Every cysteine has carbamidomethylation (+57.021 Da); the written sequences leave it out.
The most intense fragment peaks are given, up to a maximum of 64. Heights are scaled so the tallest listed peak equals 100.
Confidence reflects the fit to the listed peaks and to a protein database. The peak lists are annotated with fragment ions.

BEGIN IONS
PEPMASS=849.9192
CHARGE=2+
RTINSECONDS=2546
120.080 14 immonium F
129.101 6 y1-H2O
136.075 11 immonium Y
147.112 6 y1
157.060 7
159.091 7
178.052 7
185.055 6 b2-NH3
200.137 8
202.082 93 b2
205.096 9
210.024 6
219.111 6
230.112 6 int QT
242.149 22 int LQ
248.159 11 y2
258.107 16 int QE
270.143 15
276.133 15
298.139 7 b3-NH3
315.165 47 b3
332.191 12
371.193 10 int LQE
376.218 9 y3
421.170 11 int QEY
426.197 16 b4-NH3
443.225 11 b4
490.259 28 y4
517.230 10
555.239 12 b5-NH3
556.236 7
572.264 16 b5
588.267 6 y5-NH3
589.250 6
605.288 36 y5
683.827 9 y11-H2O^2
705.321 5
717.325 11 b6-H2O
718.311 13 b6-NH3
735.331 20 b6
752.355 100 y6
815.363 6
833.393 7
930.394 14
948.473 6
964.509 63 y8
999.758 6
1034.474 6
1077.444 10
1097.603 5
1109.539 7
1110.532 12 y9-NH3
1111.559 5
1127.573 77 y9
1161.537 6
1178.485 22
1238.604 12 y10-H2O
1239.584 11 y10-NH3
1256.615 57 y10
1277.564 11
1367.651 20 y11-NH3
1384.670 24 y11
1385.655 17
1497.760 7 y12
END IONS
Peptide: SNLQEYLVFDNQTK, probability 99%
Modifications: none; Calculated monoisotopic mass: 1697.8261 Da; Error: -1.3 ppm; Cleavages seen: 11 of 13; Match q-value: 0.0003; Precursor neutral mass: 1697.824 Da; Residues the ladder does not order: S1-N2, L7-V8

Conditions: Proteolysis: trypsin. MS2 spectra: HCD, acquired on LTQ Orbitrap Elite.